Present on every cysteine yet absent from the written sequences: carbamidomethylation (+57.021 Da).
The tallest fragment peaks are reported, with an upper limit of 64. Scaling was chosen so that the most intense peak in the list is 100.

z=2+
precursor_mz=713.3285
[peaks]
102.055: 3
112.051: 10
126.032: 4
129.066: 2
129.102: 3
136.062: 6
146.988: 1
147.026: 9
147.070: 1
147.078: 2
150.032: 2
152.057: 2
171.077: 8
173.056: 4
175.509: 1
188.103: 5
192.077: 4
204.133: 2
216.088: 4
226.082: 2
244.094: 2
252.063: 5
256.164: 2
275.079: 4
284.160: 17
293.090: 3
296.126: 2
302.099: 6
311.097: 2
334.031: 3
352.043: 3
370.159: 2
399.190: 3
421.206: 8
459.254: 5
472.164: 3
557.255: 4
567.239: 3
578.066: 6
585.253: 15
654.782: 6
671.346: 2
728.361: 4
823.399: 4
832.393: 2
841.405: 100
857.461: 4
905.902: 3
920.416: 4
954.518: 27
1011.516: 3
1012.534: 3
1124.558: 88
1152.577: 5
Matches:
1. DGEP[Oxidation]GLP[Oxidation]GPDGPTGK 90%
Calculated mass: 1424.6420 Da
Precursor mass error: +0.3 ppm
Share of listed intensity explained: 66%
Bond coverage: 9 of 14
Protein's organism: Exaiptasia diaphana
Observed mass: 1424.642 Da
Peak identities: 102.055 = immonium E, 129.102 = y1-H2O, 171.077 = internal P[Oxidation]G, 173.056 = b2, 204.133 = y2, 284.160 = internal P[Oxidation]GL, 302.099 = b3, 421.206 = y9(2+), 459.254 = y5, 472.164 = b5, 557.255 = y6-NH3, 567.239 = b6-H2O, 585.253 = b6, 671.346 = y7, 728.361 = y8, 823.399 = y9-H2O, 841.405 = y9, 1011.516 = y11, 1124.558 = y12

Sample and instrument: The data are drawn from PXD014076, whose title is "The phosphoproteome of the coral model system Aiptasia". The sample material stems from Exaiptasia diaphana. The sample: material: whole anemones; extract: TiO2 phosphopeptide enrichment after high pH fractionation. The digest was prepared with trypsin. These are deconvoluted peaks, so an ion of higher charge, the precursor included, can appear at its 1+ m/z.